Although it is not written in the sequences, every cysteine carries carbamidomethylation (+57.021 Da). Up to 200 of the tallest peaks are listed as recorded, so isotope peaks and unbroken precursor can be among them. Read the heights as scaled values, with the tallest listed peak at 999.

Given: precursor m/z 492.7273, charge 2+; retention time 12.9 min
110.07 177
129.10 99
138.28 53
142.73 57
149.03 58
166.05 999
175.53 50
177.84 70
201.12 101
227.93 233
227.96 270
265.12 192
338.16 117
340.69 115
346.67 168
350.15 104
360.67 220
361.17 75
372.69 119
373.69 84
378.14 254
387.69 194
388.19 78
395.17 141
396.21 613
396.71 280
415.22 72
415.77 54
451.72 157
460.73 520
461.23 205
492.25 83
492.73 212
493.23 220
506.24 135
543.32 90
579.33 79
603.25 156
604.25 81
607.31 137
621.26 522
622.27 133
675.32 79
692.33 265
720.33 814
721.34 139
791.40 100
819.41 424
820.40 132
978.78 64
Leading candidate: (-17.03)-QEHKDVVM(+15.99), 99%
Mods: cyclisation to pyroglutamate on the N-terminus and oxidation on M8; Monoisotopic mass: 983.4382 Da; Source protein: Glial fibrillary acidic protein (Gfap, P03995); Protein positions: 423-430; Neutral mass: 983.440 Da; Order not fixed by the main ion series: Q1-E2
Labelled peaks: imm H (110.07), y1 (166.05), y2-CH4SO (201.12), y2 (265.12), y6-CH4SO²⁺ (340.69), a3 (350.15), b6²⁺ (360.67), b6²⁺ 13C (361.17), y6²⁺ (372.69), b3 (378.14), y4-CH4SO (415.22), precursor-CH4SO²⁺ (460.73), precursor-CH4SO²⁺ 13C (461.23), precursor²⁺ (492.73), precursor²⁺ 13C (493.23), b4 (506.24), y5-CH4SO (543.32), b5-H2O (603.25), y5 (607.31), b5 (621.26), b5 13C (622.27), a6 (692.33), b6 (720.33), b6 13C (721.34), a7 (791.40), b7 (819.41), b7 13C (820.40)

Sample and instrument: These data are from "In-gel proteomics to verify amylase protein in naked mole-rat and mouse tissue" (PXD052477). The study's record names Mus musculus and Heterocephalus glaber. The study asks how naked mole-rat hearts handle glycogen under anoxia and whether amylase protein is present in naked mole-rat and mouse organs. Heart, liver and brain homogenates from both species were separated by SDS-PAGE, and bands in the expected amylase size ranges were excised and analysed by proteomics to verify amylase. Experimental condition: extract: in-gel tryptic digest. Protease used: trypsin. Run on Orbitrap Exploris 480, fragmented with HCD.